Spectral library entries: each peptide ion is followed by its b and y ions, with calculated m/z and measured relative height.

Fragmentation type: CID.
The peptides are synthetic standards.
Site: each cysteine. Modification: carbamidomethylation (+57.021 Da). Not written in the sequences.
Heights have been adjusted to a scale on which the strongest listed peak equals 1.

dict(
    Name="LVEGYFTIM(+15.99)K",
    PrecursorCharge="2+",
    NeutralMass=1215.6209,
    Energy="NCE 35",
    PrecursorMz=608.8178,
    masses=np.array([1004.476, 875.433, 655.348, 502.742, 213.160, 508.280, 562.287, 818.412, 709.356, 1070.523, 342.202, 407.232, 294.148, 552.276, 810.403, 923.487, 399.224, 1103.544]),
    heights=np.array([1.00, 0.38, 0.28, 0.26, 0.21, 0.20, 0.13, 0.13, 0.09, 0.08, 0.07, 0.06, 0.05, 0.05, 0.04, 0.03, 0.02, 0.02]),
    assignment=["y8", "y7", "y5", "y8++", "b2", "y4", "b5", "y6", "b6", "b9", "b3", "y3", "y2", "y9++", "b7", "b8", "b4", "y9"]
)

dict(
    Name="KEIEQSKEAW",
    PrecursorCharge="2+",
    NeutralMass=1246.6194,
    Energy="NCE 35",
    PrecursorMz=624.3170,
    masses=np.array([522.272, 990.489, 843.457, 1043.537, 972.500, 1119.532, 205.097, 276.134, 500.271, 877.405, 371.229, 715.362, 486.753, 258.145, 533.272, 748.362, 628.330, 405.177, 495.748, 314.669, 422.232, 560.269]),
    heights=np.array([1.00, 0.28, 0.27, 0.23, 0.22, 0.22, 0.20, 0.18, 0.18, 0.18, 0.17, 0.16, 0.15, 0.11, 0.11, 0.11, 0.05, 0.04, 0.03, 0.02, 0.02, 0.01]),
    assignment=["b9++", "y8", "b7", "b9", "b8", "y9", "y1", "y2", "b4", "y7", "b3", "b6", "b8++", "b2", "y4", "y6", "b5", "y3", "y8++", "b5++", "b7++", "y9++"]
)

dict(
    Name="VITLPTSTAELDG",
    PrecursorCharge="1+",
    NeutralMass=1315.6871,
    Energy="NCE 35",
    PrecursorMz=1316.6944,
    masses=np.array([890.410, 1241.662, 1013.551, 1126.635, 1003.494, 1104.542, 884.509, 813.472, 712.424, 692.310, 793.357, 625.392]),
    heights=np.array([1.00, 0.72, 0.37, 0.30, 0.27, 0.17, 0.14, 0.11, 0.04, 0.02, 0.02, 0.01]),
    assignment=["y9", "b12", "b10", "b11", "y10", "y11", "b9", "b8", "b7", "y7", "y8", "b6"]
)

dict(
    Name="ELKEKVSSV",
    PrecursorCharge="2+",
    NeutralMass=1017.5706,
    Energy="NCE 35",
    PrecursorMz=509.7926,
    masses=np.array([445.271, 388.729, 451.253, 648.356, 776.451]),
    heights=np.array([1.00, 0.50, 0.50, 0.33, 0.17]),
    assignment=["y8++", "y7++", "b8++", "y6", "y7"]
)

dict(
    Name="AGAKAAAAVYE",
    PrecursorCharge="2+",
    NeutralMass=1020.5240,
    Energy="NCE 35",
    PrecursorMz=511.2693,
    masses=np.array([711.415, 311.124, 437.743, 874.478, 612.346, 410.192, 481.229, 470.272, 541.309, 356.211, 552.266, 148.060, 411.721, 475.751, 447.240]),
    heights=np.array([1.00, 0.61, 0.35, 0.22, 0.12, 0.07, 0.06, 0.05, 0.05, 0.04, 0.03, 0.02, 0.02, 0.02, 0.01]),
    assignment=["b9", "y2", "b10++", "b10", "b8", "y3", "y4", "b6", "b7", "b9++", "y5", "y1", "y8++", "y10++", "y9++"]
)

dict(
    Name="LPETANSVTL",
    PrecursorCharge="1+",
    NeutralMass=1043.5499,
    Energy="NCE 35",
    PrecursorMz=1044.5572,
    masses=np.array([812.415, 913.463, 626.314, 713.346, 931.473, 512.271, 705.378, 441.234, 533.293, 340.187, 604.330, 834.420]),
    heights=np.array([1.00, 0.54, 0.46, 0.31, 0.27, 0.25, 0.10, 0.09, 0.09, 0.04, 0.04, 0.04]),
    assignment=["b8", "b9", "b6", "b7", "y9", "b5", "y7", "b4", "y5", "b3", "y6", "y8"]
)

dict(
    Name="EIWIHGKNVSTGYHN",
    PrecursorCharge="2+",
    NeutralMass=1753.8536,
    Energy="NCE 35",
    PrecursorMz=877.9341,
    masses=np.array([811.907, 813.413, 1213.571, 1077.584, 607.289, 756.871, 1076.512, 678.284, 679.356, 542.297, 429.213, 490.204, 591.252, 663.831, 891.396, 661.846, 736.378, 1485.749, 389.180, 582.812, 633.336, 743.378, 1164.616, 1326.655, 270.120, 446.201, 510.249, 538.760, 777.353, 864.473, 1019.490]),
    heights=np.array([1.00, 0.42, 0.42, 0.35, 0.31, 0.31, 0.31, 0.27, 0.27, 0.23, 0.19, 0.15, 0.15, 0.15, 0.15, 0.12, 0.12, 0.12, 0.08, 0.08, 0.08, 0.08, 0.08, 0.08, 0.04, 0.04, 0.04, 0.04, 0.04, 0.04, 0.04]),
    assignment=["b14++", "y14++", "y11", "b9", "y11++", "y13++", "y10", "y6", "b5", "b4", "b3", "y4", "y5", "y12++", "y8", "b12++", "b6", "b13", "y7++", "b10++", "b11++", "b13++", "b10", "y12", "y2", "y8++", "y9++", "y10++", "y7", "b7", "y9"]
)

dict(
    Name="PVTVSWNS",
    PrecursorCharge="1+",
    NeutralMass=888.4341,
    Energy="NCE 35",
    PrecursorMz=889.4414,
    masses=np.array([784.399, 670.356, 484.277, 693.320, 397.245, 592.273, 493.204, 298.176, 406.172, 792.389]),
    heights=np.array([1.00, 0.46, 0.29, 0.29, 0.25, 0.16, 0.12, 0.08, 0.05, 0.02]),
    assignment=["b7", "b6", "b5", "y6", "b4", "y5", "y4", "b3", "y3", "y7"]
)